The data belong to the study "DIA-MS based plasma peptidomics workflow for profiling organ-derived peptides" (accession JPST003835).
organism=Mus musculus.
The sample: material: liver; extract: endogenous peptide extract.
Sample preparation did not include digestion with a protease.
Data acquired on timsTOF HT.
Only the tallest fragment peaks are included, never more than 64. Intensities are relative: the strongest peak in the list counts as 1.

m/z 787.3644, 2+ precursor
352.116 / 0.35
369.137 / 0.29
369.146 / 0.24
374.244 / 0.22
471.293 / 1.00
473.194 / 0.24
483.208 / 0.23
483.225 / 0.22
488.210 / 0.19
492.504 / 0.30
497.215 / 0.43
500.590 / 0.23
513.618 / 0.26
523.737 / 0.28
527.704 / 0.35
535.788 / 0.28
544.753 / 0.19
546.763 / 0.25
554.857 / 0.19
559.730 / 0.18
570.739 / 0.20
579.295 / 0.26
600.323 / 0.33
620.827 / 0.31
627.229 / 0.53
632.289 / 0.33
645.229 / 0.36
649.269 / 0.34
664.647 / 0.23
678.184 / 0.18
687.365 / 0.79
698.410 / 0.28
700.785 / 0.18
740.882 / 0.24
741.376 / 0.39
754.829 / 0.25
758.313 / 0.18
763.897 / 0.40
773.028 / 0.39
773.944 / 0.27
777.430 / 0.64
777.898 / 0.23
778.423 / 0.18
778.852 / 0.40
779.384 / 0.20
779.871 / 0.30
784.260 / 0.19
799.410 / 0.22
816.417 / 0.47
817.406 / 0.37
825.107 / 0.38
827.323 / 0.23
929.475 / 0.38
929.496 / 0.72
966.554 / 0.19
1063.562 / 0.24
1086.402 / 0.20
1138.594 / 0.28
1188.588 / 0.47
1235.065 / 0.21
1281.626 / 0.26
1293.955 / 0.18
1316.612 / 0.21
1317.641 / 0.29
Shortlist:
  EQEEELESEPGVAK | strong, 90%
PTMs: none
Elemental formula: C65H104N16O29
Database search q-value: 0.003
Protein match: Mitochondrial transcription rescue factor 1 (Mtres1, Q9CQF4)
Location: 117-130
Protein's organism: Mus musculus
Precursor neutral mass: 1572.714 Da
Residues the ladder does not order: E1-Q2, S8-E9, G11-K14
Identified fragments:
352.116 / 0.35 <n/a>
369.137 / 0.29 <b3-H2O>
369.146 / 0.24 <n/a>
374.244 / 0.22 <y4>
471.293 / 1.00 <y5>
473.194 / 0.24 <n/a>
483.208 / 0.23 <n/a>
483.225 / 0.22 <n/a>
488.210 / 0.19 <n/a>
492.504 / 0.30 <n/a>
497.215 / 0.43 <n/a>
500.590 / 0.23 <n/a>
513.618 / 0.26 <n/a>
523.737 / 0.28 <n/a>
527.704 / 0.35 <n/a>
535.788 / 0.28 <n/a>
544.753 / 0.19 <n/a>
546.763 / 0.25 <n/a>
554.857 / 0.19 <n/a>
559.730 / 0.18 <n/a>
570.739 / 0.20 <n/a>
579.295 / 0.26 <n/a>
600.323 / 0.33 <n/a>
620.827 / 0.31 <n/a>
627.229 / 0.53 <b5-H2O>
632.289 / 0.33 <n/a>
645.229 / 0.36 <b5>
649.269 / 0.34 <n/a>
664.647 / 0.23 <n/a>
678.184 / 0.18 <n/a>
687.365 / 0.79 <y7>
698.410 / 0.28 <n/a>
700.785 / 0.18 <n/a>
740.882 / 0.24 <n/a>
741.376 / 0.39 <n/a>
754.829 / 0.25 <n/a>
758.313 / 0.18 <b6>
763.897 / 0.40 <n/a>
773.028 / 0.39 <n/a>
773.944 / 0.27 <n/a>
777.430 / 0.64 <n/a>
777.898 / 0.23 <n/a>
778.423 / 0.18 <n/a>
778.852 / 0.40 <prec-NH3 2+>
779.384 / 0.20 <n/a>
779.871 / 0.30 <n/a>
784.260 / 0.19 <n/a>
799.410 / 0.22 <n/a>
816.417 / 0.47 <y8>
817.406 / 0.37 <n/a>
825.107 / 0.38 <n/a>
827.323 / 0.23 <n/a>
929.475 / 0.38 <n/a>
929.496 / 0.72 <y9>
966.554 / 0.19 <n/a>
1063.562 / 0.24 <n/a>
1086.402 / 0.20 <b9-NH3>
1138.594 / 0.28 <n/a>
1188.588 / 0.47 <n/a>
1235.065 / 0.21 <n/a>
1281.626 / 0.26 <n/a>
1293.955 / 0.18 <n/a>
1316.612 / 0.21 <y12>
1317.641 / 0.29 <n/a>